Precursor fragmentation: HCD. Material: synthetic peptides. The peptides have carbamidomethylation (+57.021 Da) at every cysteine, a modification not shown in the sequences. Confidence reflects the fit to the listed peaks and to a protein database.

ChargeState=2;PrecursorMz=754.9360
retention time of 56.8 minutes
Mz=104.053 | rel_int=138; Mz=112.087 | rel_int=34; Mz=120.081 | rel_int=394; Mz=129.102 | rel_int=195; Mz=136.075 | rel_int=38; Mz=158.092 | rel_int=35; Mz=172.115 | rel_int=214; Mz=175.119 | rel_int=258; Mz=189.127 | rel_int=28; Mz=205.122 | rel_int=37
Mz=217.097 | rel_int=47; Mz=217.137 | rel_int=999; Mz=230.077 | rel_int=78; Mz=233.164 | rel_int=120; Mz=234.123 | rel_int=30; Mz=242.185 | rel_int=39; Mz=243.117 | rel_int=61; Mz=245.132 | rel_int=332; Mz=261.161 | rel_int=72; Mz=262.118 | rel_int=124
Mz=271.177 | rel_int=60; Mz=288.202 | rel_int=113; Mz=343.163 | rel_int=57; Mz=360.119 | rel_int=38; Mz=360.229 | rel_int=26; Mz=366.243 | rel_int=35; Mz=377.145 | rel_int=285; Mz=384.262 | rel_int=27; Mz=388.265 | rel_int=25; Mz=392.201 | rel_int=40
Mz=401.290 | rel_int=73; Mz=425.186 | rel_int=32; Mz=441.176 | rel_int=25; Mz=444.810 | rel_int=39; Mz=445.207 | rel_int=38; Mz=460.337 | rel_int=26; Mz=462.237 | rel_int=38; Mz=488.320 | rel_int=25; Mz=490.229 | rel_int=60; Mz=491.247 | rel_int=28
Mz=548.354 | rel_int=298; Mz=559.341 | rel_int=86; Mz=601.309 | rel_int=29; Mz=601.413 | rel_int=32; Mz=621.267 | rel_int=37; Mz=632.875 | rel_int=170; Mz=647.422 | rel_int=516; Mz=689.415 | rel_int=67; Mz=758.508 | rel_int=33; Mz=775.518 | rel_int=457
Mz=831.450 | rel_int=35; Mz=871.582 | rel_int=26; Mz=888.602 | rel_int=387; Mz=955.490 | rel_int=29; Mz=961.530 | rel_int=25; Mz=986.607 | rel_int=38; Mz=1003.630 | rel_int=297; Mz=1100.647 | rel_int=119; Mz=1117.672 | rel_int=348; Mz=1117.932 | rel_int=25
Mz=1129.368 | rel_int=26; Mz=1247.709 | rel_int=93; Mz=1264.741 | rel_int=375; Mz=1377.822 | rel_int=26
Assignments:
175.12  y1 +R
288.20  y2 +L
401.29  y3 +L
548.35  y4 +F
647.42  y5 +V
775.52  y6 +K
388.27  y6²⁺
888.60  y7 +L
444.81  y7²⁺
1003.63  y8 +D
1117.67  y9 +N
559.34  y9²⁺
1264.74  y10 +F
632.88  y10²⁺
1377.82  y11 +L
689.42  y11²⁺
245.13  b2 +ML
392.20  b3 +F
621.27  b5 +ND
961.53  b8 +LKV
158.09  y1-NH3
271.18  y2-NH3
384.26  y3-NH3
871.58  y7-NH3
986.61  y8-NH3
1100.65  y9-NH3
1247.71  y10-NH3
217.14  a2
230.08  int. ND
233.16  int. LF-CO
234.12  int. FN-CO
242.19  int. LK
261.16  int. LF
262.12  int. FN
343.16  int. NDL
360.23  int. VFL
377.15  int. FND
488.32  int. LKVF
490.23  int. LFND
104.05  imm M
112.09  imm R-NH3
120.08  imm F
Proposed sequence: MLFNDLKVFLLR, near certain, 99%
Modifications: none | Formula: C72H117N17O16S | Calculated mass: 1507.8585 Da | Precursor error: -0.7 ppm | Share of listed intensity explained: 86% | Precursor neutral mass: 1507.857 Da | Order taken from the database: none